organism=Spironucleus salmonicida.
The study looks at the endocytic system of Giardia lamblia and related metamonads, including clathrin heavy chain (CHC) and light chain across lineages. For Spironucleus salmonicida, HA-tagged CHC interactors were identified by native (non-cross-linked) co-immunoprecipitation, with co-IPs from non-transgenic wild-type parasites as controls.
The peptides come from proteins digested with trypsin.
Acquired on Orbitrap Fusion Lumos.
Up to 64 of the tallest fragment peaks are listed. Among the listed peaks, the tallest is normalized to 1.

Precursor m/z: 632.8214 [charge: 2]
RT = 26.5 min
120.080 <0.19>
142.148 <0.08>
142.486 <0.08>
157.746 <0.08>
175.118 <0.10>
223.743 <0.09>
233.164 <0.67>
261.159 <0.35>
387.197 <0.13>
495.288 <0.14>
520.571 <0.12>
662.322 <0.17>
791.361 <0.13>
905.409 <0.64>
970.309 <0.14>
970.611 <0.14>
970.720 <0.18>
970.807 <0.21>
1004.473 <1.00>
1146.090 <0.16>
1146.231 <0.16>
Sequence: FIVNEFQPDR (0.99)
Mods: none
Chemical formula: C58H85N15O17
Theoretical neutral mass: 1263.6248 Da
Matched intensity: 69%
Bonds covered: 6 of 9
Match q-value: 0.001
Species: Spironucleus salmonicida
Peak annotations: 175.118 y1 | 387.197 y3 | 662.322 y5 | 791.361 y6 | 905.409 y7 | 1004.473 y8 | 261.159 b2 | 233.164 a2 | 120.080 imm. F